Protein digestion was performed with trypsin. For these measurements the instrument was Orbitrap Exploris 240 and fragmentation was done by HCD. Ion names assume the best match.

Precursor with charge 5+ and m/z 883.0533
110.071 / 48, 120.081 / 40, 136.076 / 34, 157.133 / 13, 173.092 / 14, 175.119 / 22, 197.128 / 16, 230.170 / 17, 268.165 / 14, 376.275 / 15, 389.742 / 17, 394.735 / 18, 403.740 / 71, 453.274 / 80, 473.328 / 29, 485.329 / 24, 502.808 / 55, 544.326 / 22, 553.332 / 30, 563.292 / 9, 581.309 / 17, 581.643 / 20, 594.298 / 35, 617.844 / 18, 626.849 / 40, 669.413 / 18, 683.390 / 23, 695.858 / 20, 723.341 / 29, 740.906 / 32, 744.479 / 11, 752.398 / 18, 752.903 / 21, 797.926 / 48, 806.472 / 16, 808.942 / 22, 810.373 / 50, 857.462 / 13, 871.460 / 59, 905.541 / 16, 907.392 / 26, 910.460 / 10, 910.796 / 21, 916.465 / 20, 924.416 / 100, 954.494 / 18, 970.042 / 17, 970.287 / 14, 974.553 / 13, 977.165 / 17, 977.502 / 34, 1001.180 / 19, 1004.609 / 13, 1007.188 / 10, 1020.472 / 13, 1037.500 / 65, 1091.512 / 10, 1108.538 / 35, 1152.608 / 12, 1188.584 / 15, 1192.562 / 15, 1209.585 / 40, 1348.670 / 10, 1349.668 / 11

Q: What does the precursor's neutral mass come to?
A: By the relation M = (m/z − 1.00728) × 5, M is 4410.230 Da.

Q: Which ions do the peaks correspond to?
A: 175.119 is y1, 594.298 is y5, 723.341 is y6, 810.373 is y7, 924.416 is y8, 1037.500 is y9, 1108.538 is y10, 1209.585 is y11, 485.329 is b3, 669.413 is b5, 806.472 is b6, 403.740 is b6^2+, 905.541 is b7, 453.274 is b7^2+, 1004.609 is b8, 502.808 is b8^2+, 553.332 is b9^2+, 626.849 is b10^2+, 683.390 is b11^2+, 740.906 is b12^2+, 797.926 is b13^2+, 871.460 is b14^2+, 1152.608 is b19^2+, 916.465 is b23^3+, 907.392 is y8-NH3, 1020.472 is y9-NH3, 1091.512 is y10-NH3, 1192.562 is y11-NH3, 394.735 is b6-H2O^2+, 544.326 is b9-H2O^2+, 617.844 is b10-H2O^2+, 173.092 is TA internal, 563.292 is PTNLH internal, 110.071 is H immonium, 120.081 is F immonium, 230.170 is intact tag

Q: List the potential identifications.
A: [+229.1629]-AALPSHVVTM[+15.9949]LDNFPTNLHPMSQLSAAITALNSESNFAR, 99%